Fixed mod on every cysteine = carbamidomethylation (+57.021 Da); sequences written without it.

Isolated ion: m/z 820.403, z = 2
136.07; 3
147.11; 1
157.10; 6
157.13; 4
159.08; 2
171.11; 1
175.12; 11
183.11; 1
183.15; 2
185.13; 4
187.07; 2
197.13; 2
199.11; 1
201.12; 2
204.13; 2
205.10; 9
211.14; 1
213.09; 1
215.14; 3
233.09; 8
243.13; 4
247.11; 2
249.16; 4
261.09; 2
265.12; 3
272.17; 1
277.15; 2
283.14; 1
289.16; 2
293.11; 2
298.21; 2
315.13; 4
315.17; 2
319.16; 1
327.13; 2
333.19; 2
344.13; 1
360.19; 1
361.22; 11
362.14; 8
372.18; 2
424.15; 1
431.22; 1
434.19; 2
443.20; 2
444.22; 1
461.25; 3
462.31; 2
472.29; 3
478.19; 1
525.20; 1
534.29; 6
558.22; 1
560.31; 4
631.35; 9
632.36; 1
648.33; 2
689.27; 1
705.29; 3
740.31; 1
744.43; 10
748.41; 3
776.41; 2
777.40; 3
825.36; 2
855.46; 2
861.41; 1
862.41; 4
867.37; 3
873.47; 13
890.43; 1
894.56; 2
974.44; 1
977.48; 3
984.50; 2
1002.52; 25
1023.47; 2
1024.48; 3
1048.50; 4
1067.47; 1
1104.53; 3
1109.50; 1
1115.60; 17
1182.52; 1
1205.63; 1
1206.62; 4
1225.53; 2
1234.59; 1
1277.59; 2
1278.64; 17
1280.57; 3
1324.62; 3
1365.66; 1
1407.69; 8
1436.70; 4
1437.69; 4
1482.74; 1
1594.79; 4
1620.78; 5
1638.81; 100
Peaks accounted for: 175.12 y(1) +R; 333.19 y(3) +SA; 461.25 y(4) +Q; 560.31 y(5) +V; 631.35 y(6) +A; 744.43 y(7) +I; 873.47 y(8) +E; 1002.52 y(9) +E; 1115.60 y(10) +L; 1407.69 y(12) +EY; 233.09 b(2) +TM; 362.14 b(3) +E; 525.20 b(4) +Y; 444.22 y(4)-NH3; 855.46 y(8)-H2O; 984.50 y(9)-H2O; 344.13 b(3)-H2O; 205.10 a(2); 315.17 int VQS; 372.18 int LEE; 424.15 int MEY
Match: TMEYLEEIAVQSAR
Assignment confidence: confident
Matched intensity: 31%
Cleavages seen: 11 of 13
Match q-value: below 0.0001
From protein: enoyl-CoA hydratase (g.34296, A0A1B6F1L9)
Observed mass: 1638.791 Da
Residues the ladder does not order: T1-M2, S12-A13

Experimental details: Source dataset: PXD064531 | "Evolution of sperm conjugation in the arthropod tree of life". Experimental condition: organism: Cuerna striata; material: spermatostyles (pooled from several males); extract: SDS-PAGE gel slice, in-gel tryptic digest; fraction: gel slice 2. Proteolysis: trypsin. Run on Orbitrap Fusion Lumos.